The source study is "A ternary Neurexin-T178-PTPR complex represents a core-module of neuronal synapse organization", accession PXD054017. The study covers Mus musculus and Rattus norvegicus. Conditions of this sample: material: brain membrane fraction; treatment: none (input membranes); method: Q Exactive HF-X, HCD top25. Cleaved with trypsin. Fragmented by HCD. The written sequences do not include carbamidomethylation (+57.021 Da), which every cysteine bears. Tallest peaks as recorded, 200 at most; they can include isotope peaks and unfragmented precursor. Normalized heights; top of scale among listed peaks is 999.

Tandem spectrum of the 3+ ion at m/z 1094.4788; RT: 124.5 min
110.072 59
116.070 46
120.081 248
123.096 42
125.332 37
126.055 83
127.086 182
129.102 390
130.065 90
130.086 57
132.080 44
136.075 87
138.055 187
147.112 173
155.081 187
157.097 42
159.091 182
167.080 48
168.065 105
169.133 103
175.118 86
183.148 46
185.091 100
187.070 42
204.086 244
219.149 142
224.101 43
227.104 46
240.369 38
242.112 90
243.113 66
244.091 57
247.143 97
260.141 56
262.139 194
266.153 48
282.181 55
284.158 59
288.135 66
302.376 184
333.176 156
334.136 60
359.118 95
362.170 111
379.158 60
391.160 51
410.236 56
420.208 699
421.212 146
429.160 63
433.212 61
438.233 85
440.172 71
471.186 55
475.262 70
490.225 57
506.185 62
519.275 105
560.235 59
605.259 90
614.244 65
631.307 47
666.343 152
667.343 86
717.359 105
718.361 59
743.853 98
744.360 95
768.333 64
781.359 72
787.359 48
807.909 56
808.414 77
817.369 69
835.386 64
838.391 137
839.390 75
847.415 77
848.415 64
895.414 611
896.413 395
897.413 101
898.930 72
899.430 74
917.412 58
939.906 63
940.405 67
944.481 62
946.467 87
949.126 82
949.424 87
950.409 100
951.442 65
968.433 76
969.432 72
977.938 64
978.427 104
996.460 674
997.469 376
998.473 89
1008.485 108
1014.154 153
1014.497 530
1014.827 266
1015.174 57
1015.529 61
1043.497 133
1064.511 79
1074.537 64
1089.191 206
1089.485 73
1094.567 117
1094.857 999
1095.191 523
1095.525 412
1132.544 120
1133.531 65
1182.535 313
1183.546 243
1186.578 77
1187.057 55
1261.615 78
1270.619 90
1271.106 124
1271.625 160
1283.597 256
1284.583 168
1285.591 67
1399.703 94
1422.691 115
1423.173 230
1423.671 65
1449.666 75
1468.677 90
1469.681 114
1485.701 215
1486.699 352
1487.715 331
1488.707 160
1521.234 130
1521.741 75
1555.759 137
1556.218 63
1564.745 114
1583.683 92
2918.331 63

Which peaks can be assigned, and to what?
ion	m/z
y1	147.112
y2	262.139
y3	333.176
y4	420.208
y5	519.275
y5(2+)	260.141
y6	666.343
y8	838.391
y9	895.414
y10	996.460
y11	1182.535
y12	1283.597
y14	1468.677
y15	1583.683
b2	247.143
b3	362.170
b4	433.212
b5	490.225
b6	605.259
b9	968.433
y1-H2O	129.102
y1-NH3	130.086
y18-H2O(2+)	939.906
a2	219.149
PS-CO internal	157.097
PS-H2O internal	167.080
PS internal	185.091
DA internal	187.070
DAG internal	244.091
TW internal	288.135
FDA internal	334.136
DAGD internal	359.118
FDAG internal	391.160
PSED internal	429.160
PSEDGQ internal	614.244
imm. F	120.081
imm. Y	136.075
imm. W	159.091
y4 iso1	421.212
y6 iso1	667.343
y8 iso1	839.390
y9 iso1	896.413
y9 iso2	897.413
y18-H2O(2+) iso1	940.405
b9 iso1	969.432
y10 iso1	997.469
y10 iso2	998.473
y11 iso1	1183.546
y12 iso1	1284.583
y12 iso2	1285.591
y14 iso1	1469.681

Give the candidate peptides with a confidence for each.
VFDAGDYSLLCSGPSEDGQTWTGGDFVSADK
Confidence: 0.99
Probably mixed in: GPSPVSSEGIKDFFSMKPEWENLNQSNVR, 3+, precursor 1093.86. Ions: b2 155.081, y1 175.118, b3 242.112, b5 438.233, y4 475.262, y6 717.359, y8 944.481, y12 1485.701